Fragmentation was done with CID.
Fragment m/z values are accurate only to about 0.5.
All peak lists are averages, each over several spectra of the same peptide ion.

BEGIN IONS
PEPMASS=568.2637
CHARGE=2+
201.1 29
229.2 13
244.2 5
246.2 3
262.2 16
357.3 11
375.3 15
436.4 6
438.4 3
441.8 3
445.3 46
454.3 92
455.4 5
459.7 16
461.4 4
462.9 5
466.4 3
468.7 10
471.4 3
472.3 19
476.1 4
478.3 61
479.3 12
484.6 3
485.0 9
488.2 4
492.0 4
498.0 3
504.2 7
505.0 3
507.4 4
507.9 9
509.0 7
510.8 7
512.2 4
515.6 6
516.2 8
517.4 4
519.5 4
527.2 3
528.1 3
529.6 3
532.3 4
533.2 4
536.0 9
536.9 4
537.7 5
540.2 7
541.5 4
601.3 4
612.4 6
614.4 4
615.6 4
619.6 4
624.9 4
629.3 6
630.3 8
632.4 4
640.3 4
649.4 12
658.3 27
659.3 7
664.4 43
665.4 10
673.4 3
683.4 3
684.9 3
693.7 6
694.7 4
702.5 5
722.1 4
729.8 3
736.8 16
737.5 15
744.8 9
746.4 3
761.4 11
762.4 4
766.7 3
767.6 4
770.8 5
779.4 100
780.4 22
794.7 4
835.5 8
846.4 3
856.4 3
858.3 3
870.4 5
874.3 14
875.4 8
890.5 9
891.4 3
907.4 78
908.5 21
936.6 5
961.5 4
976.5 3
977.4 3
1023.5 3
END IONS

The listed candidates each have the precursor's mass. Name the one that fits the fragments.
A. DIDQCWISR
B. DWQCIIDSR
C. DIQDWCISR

C, that is, DIQDWCISR.

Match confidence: 0.99
Ion assignments: y2 = 262.2; y3 = 375.3; y4 = 478.3; y5 = 664.4; y6 = 779.4; y7 = 907.4; y7++ = 454.3; b2 = 229.2; b4 = 472.3; b5 = 658.3; b7 = 874.3; b8 = 961.5; y2-H2O = 244.2; y7-NH3 = 890.5; y7-H2O++ = 445.3; b5-H2O = 640.3; b7-H2O = 856.4; a2 = 201.1; b3 or y3-H2O = 357.3; b6 or y6-H2O = 761.4; y4 M+1 = 479.3; b5 M+1 = 659.3; y5 M+1 = 665.4; y6 M+1 = 780.4; b7 M+1 = 875.4; y7-NH3 M+1 = 891.4; y7 M+1 = 908.5